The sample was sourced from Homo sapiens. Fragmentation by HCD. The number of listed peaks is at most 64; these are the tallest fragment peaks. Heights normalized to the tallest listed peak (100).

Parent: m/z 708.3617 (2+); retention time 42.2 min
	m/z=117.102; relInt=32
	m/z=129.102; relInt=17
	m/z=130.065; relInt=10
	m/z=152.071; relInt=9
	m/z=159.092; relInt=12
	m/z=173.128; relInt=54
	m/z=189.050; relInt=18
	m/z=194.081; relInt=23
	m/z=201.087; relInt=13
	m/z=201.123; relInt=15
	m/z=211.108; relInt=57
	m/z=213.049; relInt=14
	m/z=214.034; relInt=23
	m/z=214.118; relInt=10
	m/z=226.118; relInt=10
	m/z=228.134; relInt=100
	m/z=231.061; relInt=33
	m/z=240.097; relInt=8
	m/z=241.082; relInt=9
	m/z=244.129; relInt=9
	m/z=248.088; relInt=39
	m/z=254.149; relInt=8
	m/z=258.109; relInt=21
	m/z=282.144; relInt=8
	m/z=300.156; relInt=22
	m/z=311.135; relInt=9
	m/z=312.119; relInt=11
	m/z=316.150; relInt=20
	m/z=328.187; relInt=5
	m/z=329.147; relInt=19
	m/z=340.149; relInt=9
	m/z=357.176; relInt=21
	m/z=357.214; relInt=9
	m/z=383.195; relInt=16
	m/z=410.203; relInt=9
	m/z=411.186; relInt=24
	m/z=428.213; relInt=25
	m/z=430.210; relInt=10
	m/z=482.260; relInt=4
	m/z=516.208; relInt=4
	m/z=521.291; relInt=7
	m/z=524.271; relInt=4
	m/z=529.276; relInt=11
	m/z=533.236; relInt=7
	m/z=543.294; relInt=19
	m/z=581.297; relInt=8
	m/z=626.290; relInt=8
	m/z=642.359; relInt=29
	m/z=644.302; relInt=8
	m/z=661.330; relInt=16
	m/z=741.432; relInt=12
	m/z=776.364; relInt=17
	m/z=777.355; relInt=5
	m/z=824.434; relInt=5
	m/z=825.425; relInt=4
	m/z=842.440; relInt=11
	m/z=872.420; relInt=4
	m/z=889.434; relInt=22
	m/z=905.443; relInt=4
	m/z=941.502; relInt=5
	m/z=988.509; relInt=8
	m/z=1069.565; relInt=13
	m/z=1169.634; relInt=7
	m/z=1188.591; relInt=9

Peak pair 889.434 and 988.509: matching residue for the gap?
The residue matching the gap of 99.075 is valine (V), residue mass 99.068.

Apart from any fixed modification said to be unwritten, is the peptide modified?
No.

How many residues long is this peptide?
The peptide is 12 residues long.

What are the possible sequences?
VQEAVLDKWVND (confidence 99%)

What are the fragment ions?
imm. W = 159.092; int EA = 201.087; b2-NH3 = 211.108; int VN = 214.118; b2 = 228.134; y2-NH3 = 231.061; int QE-H2O = 240.097; int DK = 244.129; y2 = 248.088; int QE = 258.109; int EAV-H2O = 282.144; int EAV = 300.156; int VLD = 328.187; y3-H2O = 329.147; b3-NH3 = 340.149; b3 = 357.176; int LDK = 357.214; b4-H2O = 410.203; b4-NH3 = 411.186; b4 = 428.213; int DKW = 430.210; y4-NH3 = 516.208; int DKWV = 529.276; y4 = 533.236; int LDKW = 543.294; y5-NH3 = 644.302; y5 = 661.330; y6 = 776.364; y7-NH3 = 872.420; y7 = 889.434; y8 = 988.509; b9 = 1069.565; y10 = 1188.591

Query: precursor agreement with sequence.
We calculate m/z 708.3619, so the error is -0.3 ppm.

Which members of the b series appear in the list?
b2, b3, b4 and b9.

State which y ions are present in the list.
y2, y4, y5, y6, y7, y8 and y10.

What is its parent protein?
Golgi phosphoprotein 3 (GOLPH3, Q9H4A6), residues 217 to 228.